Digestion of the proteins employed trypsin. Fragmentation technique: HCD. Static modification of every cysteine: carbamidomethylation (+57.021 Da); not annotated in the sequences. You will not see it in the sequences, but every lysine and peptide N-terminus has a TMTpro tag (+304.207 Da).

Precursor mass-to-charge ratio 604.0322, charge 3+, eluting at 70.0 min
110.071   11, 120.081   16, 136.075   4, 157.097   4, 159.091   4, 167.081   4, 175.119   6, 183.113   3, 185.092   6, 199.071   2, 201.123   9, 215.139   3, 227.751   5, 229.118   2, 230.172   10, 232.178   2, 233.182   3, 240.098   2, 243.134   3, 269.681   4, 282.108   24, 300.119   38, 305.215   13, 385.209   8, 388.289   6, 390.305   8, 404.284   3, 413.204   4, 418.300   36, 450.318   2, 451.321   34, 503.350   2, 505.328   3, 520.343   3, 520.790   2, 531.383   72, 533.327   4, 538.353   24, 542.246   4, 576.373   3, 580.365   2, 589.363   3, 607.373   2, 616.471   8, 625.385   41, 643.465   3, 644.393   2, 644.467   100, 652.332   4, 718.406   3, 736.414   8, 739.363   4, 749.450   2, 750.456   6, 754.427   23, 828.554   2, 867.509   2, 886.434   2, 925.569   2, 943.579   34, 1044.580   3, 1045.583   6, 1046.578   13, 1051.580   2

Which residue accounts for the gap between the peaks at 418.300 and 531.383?
For a gap of 113.083, the match is leucine or isoleucine (L/I), with residue mass 113.084.

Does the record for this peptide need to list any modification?
Nope.

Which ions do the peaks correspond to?
451.321: y1 +K
538.353: y2 +S
269.681: y2^2+
625.385: y3 +S
754.427: y4 +E
867.509: y5 +I
418.300: b1 +I
531.383: b2 +L
644.467: b3 +I
828.554: b5 +PS
943.579: b6 +D
520.343: y2-H2O
607.373: y3-H2O
736.414: y4-H2O
925.569: b6-H2O
390.305: a1
616.471: a3
157.097: internal-PS-CO
167.081: internal-PS-H2O
185.092: internal-PS
201.123: internal-DI-CO
215.139: internal-IE-CO
229.118: internal-DI
243.134: internal-IE
282.108: internal-PSD-H2O
300.119: internal-PSD
413.204: internal-IPSD
542.246: internal-PSDIE
305.215: whole tag

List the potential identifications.
ILIPSDIESSK
Match probability: 99%

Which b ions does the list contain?
b1, b2, b3, b5 and b6.